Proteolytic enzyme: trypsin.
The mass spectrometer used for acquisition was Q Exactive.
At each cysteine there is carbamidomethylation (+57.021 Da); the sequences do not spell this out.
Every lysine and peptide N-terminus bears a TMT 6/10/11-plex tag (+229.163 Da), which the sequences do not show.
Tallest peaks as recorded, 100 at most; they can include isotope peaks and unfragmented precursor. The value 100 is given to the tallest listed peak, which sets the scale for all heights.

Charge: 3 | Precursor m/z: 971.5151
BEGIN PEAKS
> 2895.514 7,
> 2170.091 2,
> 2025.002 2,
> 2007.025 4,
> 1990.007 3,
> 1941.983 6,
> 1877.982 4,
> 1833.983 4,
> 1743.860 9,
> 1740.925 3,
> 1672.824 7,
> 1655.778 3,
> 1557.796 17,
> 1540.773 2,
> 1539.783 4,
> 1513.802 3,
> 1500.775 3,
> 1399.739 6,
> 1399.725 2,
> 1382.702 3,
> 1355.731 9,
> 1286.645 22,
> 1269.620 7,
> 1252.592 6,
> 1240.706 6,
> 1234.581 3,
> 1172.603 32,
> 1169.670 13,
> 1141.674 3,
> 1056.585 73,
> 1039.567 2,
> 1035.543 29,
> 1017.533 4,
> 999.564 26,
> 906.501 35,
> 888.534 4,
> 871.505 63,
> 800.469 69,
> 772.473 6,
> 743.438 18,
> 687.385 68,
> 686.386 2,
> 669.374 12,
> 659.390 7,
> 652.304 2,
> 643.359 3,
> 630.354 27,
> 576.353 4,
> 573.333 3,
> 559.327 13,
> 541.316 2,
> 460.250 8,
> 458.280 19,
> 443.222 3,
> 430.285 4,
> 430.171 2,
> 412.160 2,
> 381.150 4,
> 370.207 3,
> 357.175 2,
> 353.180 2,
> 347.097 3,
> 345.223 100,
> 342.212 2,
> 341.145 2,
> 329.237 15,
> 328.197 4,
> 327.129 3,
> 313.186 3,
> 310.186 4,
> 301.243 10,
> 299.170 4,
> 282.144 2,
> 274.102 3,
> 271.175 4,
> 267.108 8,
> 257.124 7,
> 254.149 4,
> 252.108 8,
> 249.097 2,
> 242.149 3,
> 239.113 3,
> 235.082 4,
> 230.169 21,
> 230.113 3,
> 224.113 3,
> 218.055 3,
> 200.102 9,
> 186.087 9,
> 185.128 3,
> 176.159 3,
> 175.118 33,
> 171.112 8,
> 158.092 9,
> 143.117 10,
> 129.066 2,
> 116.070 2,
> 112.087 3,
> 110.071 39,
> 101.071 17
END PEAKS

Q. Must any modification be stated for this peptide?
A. Nope.

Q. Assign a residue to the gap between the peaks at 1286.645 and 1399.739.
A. The step is 113.094; leucine or isoleucine (L/I) has residue mass 113.084 and matches it.

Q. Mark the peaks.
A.
175.118	y1
345.223	y3
460.250	y4
573.333	y5
630.354	y6
743.438	y7
906.501	y8
1035.543	y9
1172.603	y10
1286.645	y11
1399.739	y12
1500.775	y13
1557.796	y14
1672.824	y15
1743.860	y16
329.237	b1
458.280	b2
559.327	b3
687.385	b4
800.469	b5
871.505	b6
999.564	b7
1056.585	b8
1169.670	b9
1240.706	b10
1355.731	b11
1513.802	b13
1740.925	b15
1877.982	b16
2007.025	b17
2170.091	b18
158.092	y1-NH3
271.175	y2-NH3
328.197	y3-NH3
443.222	y4-NH3
1017.533	y9-H2O
1269.620	y11-NH3
1382.702	y12-NH3
1539.783	y14-H2O
2025.002	y19-NH3
541.316	b3-H2O
669.374	b4-H2O
1039.567	b8-NH3
1990.007	b17-NH3
301.243	a1
430.285	a2
659.390	a4
772.473	a5
1141.674	a9
143.117	int(GI-CO)
171.112	int(GI)
185.128	int(LA)
186.087	int(QG)
200.102	int(AQ)
224.113	int(NH-CO)
230.113	int(TQ)
239.113	int(HE-CO)
242.149	int(QL)
249.097	int(HE-H2O)
252.108	int(NH)
257.124	int(AQG)
267.108	int(HE)
274.102	int(DGT)
299.170	int(QGI)
313.186	int(QLA)
357.175	int(GIAD)
370.207	int(LAQG)
381.150	int(NHE)
412.160	int(HEY-H2O)
430.171	int(HEY)
101.071	imm. Q
110.071	imm. H
112.087	imm. R-NH3
230.169	tag ion

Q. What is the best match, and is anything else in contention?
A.
* VETQLAQGIADGTLNHEYLGIDGLR, 99%

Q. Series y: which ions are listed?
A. y1, y3, y4, y5, y6, y7, y8, y9, y10, y11, y12, y13, y14, y15 and y16.